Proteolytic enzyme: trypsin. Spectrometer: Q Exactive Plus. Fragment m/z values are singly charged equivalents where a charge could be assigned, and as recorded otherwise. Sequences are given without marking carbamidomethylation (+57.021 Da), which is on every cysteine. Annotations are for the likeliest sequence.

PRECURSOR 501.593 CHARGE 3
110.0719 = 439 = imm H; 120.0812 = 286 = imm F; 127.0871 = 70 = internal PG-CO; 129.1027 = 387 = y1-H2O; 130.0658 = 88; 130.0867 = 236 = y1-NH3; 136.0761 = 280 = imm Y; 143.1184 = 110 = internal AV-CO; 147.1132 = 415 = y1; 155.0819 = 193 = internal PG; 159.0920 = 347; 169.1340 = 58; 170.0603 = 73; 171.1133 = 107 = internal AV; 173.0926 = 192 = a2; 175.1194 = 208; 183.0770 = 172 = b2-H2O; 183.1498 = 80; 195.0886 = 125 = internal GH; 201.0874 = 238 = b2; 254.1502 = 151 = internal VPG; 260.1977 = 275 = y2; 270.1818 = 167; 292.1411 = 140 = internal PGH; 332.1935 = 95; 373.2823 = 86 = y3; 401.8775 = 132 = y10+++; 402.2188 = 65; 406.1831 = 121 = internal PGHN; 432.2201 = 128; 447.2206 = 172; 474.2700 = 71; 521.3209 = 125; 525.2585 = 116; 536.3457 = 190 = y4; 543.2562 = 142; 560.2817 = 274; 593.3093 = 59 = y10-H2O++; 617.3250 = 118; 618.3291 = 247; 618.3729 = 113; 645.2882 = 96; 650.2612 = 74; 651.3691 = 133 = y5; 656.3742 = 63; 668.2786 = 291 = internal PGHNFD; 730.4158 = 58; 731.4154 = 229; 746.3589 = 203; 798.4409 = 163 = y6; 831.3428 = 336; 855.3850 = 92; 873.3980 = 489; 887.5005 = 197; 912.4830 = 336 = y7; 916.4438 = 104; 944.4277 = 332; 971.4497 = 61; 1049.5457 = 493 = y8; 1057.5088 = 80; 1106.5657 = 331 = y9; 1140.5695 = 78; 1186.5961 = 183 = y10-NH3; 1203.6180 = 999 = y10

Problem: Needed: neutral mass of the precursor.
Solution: The neutral mass is 1501.757 Da, from (m/z − 1.00728) × 3.

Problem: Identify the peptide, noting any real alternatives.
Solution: EAVPGHNFDYLLK (confidence 99%)